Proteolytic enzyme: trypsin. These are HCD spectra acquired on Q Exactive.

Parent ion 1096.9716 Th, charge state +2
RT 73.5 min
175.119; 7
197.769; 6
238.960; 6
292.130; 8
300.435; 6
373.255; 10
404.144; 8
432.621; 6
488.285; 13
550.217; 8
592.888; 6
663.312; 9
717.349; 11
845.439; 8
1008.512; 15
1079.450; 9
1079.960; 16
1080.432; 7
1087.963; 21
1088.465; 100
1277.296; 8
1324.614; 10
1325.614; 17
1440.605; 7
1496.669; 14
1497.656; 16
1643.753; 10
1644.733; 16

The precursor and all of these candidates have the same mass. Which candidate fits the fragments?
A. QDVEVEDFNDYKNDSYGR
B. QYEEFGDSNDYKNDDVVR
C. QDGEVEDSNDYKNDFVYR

Answer B: QYEEFGDSNDYKNDDVVR.

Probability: 99%
Peaks accounted for: 175.119 -> y1, 292.130 -> b2, 373.255 -> y3, 404.144 -> b3-NH3, 488.285 -> y4, 550.217 -> b4, 717.349 -> y6, 845.439 -> y7, 1008.512 -> y8, 1087.963 -> parent-H2O++, 1088.465 -> parent-NH3++, 1324.614 -> y11, 1496.669 -> y13, 1643.753 -> y14